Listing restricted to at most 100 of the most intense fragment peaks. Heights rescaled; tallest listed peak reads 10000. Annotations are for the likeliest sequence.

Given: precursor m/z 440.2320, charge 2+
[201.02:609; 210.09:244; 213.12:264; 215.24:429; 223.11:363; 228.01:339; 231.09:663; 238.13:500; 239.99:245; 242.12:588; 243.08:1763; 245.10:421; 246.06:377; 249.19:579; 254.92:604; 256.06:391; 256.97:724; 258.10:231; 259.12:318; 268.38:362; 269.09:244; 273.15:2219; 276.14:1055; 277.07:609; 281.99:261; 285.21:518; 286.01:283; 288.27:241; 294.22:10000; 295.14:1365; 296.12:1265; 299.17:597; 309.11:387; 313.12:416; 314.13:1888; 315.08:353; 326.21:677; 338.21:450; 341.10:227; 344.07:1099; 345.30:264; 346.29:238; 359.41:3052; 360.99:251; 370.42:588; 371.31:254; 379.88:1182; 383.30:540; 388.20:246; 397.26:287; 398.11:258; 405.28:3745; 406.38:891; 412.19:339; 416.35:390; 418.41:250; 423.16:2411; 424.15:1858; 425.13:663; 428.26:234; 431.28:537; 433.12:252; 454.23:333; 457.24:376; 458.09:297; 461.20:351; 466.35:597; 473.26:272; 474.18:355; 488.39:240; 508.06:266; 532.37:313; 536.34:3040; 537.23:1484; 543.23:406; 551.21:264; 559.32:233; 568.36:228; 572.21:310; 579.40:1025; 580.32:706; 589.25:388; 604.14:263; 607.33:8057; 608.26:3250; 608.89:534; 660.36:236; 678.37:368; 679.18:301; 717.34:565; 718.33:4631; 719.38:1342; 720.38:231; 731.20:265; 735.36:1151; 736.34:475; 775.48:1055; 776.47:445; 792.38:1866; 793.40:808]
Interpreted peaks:
y2 +FK 294.22
y3 +E 423.16
y4 +L 536.34
y5 +A 607.33
y6 +Q 735.36
y7 +G 792.38
b3 +SGQ 273.15
b4 +A 344.07
b5 +L 457.24
y2-H2O 276.14
y6-H2O 717.34
y6-NH3 718.33
a3 245.10
y5 iso1 608.26
y6-NH3 iso1 719.38
y6 iso1 736.34
y7 iso1 793.40
Best candidate: SGQALEFK
Probability correct: 0.75
Other contenders: SGQAIEFK [0.20]
The sequence fits with Ile and with Leu.
Precursor neutral mass: 878.449 Da

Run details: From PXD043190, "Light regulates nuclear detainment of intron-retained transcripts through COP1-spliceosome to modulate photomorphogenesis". Biological source: Arabidopsis thaliana. The study asks how light and the E3 ligase COP1 control intron retention and nuclear detainment of intron-retained transcripts through the spliceosome during Arabidopsis seedling photomorphogenesis. For this proteomics part, tagged dominant cop1-6 suppressor proteins (DCS1–DCS6) were immunoprecipitated from overexpression lines, and co-purified proteins were identified to define the DCS interactomes and their links to the spliceosome. Sample details: genotype: DCS5 overexpression (YFP tag); treatment: immunoprecipitation bait DCS5 (YFP tag). Digest: trypsin. Fragment spectra were generated by HCD and measured on Orbitrap Fusion. Expect fragment mass errors of up to 0.5 m/z.